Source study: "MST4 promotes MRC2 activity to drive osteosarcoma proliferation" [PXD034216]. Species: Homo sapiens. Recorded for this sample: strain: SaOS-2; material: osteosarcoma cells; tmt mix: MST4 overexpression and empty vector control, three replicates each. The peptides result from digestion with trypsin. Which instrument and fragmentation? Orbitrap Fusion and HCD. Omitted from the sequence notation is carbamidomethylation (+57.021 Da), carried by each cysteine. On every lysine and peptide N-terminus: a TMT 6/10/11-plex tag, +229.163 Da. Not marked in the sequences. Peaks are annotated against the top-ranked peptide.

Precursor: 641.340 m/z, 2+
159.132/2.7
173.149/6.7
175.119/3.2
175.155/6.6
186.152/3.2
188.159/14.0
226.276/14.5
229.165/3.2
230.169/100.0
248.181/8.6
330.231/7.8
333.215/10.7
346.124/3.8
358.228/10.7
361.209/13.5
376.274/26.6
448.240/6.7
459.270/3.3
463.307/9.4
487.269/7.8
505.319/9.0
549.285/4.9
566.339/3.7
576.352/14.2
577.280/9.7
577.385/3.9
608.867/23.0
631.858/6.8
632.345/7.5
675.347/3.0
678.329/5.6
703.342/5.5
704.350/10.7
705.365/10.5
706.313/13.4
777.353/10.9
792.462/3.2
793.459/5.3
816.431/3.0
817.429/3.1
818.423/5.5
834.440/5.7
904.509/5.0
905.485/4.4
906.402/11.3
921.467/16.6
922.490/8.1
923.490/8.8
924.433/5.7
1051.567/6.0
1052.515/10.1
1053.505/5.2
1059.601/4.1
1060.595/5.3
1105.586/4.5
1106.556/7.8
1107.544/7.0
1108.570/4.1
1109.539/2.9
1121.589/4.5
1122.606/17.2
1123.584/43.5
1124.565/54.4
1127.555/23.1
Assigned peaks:
- y1, 376.274
- y2, 505.319
- y3, 576.352
- y5, 834.440
- y6, 921.467
- b1, 361.209
- b2, 448.240
- b3, 577.280
- b5, 777.353
- b6, 906.402
- y5-H2O, 816.431
- a1, 333.215
- a3, 549.285
- int(SEE), 346.124
- cleaved tag, 230.169
- y5-H2O M+1, 817.429
What it could be:
1. MSEEAEK - 98%
PTMs: only the fixed ones; Formula: C48[13C]8H94N10[15N]2O19S; Calculated mass: 1280.6688 Da; Share of listed intensity explained: 36%; Backbone bonds with an ion: 6 of 6; Order not fixed by the main ion series: none